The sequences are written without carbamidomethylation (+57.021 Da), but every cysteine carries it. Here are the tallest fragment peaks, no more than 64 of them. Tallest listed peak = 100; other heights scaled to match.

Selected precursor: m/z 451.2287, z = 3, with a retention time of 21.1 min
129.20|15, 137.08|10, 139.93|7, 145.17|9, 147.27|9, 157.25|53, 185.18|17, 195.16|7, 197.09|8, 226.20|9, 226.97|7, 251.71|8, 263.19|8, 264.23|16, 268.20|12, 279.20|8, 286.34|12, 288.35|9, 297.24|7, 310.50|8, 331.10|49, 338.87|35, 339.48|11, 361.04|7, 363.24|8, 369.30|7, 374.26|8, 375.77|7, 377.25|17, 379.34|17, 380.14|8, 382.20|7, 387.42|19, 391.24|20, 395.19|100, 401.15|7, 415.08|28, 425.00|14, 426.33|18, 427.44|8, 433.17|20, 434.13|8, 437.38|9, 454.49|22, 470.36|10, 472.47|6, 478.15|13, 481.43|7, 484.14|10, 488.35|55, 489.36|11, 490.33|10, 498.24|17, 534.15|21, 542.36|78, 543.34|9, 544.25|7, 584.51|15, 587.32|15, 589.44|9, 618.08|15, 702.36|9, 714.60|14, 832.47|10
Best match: ALTASGHGDPAQAR [high]
Molecular formula: C55H90N20O20
Calculated mass: 1350.6640 Da
Share of listed intensity explained: 28%
Neutral mass: 1350.664 Da
Order taken from the database: A1-L2, S5-D9, Q12-A13
Peak assignments: 374.26 -> y3; 542.36 -> y5; 498.24 -> y10++; 534.15 -> y11++; 584.51 -> y12++; 185.18 -> b2; 286.34 -> b3; 454.49 -> b10++; 589.44 -> b13++; 268.20 -> b3-H2O; 157.25 -> a2; 426.33 -> y8++ or b5-H2O; 543.34 -> y5 isotope

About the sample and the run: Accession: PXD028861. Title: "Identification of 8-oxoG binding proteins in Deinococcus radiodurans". The sample material stems from Deinococcus radiodurans R1 = ATCC 13939 = DSM 20539. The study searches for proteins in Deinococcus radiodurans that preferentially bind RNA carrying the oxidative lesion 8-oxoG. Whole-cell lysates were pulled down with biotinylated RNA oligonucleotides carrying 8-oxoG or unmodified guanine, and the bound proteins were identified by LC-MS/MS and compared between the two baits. Experimental condition: strain: R1 (ATCC 13939); material: whole-cell lysate; genotype: wild type; treatment: 8-oxoG-modified RNA bait; medium: TGY; time: harvested at OD600 0.8; extract: RNA affinity pull-down eluate. The protease here was trypsin. Tandem mass spectra were obtained by HCD. Low-resolution MS/MS; allow 0.5 m/z on fragment masses.